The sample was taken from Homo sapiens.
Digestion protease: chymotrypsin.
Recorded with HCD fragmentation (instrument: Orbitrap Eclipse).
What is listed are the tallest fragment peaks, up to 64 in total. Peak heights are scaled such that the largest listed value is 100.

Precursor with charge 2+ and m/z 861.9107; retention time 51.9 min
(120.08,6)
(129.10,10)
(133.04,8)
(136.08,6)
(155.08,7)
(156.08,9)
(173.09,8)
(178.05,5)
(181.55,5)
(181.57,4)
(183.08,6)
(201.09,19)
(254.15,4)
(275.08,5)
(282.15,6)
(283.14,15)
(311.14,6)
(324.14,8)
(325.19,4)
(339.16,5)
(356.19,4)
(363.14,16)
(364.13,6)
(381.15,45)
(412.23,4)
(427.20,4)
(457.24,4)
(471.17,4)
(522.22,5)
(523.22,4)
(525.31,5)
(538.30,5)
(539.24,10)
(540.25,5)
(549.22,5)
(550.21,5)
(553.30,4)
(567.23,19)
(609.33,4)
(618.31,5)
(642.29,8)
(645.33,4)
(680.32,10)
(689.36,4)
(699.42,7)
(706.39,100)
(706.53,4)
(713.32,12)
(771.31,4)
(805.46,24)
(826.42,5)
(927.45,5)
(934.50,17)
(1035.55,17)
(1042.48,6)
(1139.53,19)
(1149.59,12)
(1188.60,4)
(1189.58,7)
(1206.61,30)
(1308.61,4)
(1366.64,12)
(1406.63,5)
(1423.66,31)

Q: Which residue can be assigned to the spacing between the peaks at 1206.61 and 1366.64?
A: The two peaks differ by 160.03; this matches cysteine (C) with carbamidomethylation, residue mass 160.03.

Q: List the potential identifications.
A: {"EAVGC[+57.0215]GNTEVPARSLY": 0.99}

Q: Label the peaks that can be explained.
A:
* 133.04 = C(cam) immonium
* 136.08 = Y immonium
* 173.09 = a2
* 183.08 = b2-H2O
* 201.09 = b2
* 275.08 = int. GC[+57.0215]G
* 282.15 = b3-H2O
* 339.16 = b4-H2O
* 525.31 = int. PARSL
* 538.30 = y4
* 609.33 = y5
* 689.36 = y6-NH3
* 706.39 = y6
* 771.31 = b8-H2O
* 805.46 = y7
* 934.50 = y8
* 1035.55 = y9
* 1149.59 = y10
* 1188.60 = y11-H2O
* 1189.58 = y11-NH3
* 1206.61 = y11
* 1366.64 = y12
* 1406.63 = y13-NH3
* 1423.66 = y13

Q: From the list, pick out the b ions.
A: b2.